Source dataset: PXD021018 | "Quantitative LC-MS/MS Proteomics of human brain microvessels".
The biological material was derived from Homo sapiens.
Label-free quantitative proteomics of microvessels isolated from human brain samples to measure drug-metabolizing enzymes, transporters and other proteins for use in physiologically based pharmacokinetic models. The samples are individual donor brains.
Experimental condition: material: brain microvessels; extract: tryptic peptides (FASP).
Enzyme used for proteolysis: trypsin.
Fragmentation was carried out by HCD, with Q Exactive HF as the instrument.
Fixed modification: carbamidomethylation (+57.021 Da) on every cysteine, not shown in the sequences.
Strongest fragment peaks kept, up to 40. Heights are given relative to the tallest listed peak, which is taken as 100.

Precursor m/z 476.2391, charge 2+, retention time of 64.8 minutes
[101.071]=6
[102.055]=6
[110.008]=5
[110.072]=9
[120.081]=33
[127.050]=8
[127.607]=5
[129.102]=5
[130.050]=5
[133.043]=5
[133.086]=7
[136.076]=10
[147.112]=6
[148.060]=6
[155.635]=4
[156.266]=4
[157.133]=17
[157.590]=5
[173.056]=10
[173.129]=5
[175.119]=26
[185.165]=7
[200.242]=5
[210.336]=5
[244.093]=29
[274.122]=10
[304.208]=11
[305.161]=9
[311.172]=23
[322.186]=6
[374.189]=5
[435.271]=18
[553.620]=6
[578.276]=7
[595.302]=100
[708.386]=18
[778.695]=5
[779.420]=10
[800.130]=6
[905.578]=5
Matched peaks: 120.08 = imm F, 133.04 = imm C(cam), 173.06 = b2, 175.12 = y1, 244.09 = b3, 274.12 = internal IC, 305.16 = y2-NH3, 322.19 = y2, 435.27 = y3, 578.28 = y4-NH3, 595.30 = y4, 708.39 = y5, 779.42 = y6
Best match: GDAICIFR - secure, 99%
PTMs: only the fixed ones | Precursor mass error: -0.8 ppm | Intensity explained: 59% | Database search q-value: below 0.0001 | Protein match: FACT complex subunit SSRP1 (SSRP1, Q08945) | Taxon: Homo sapiens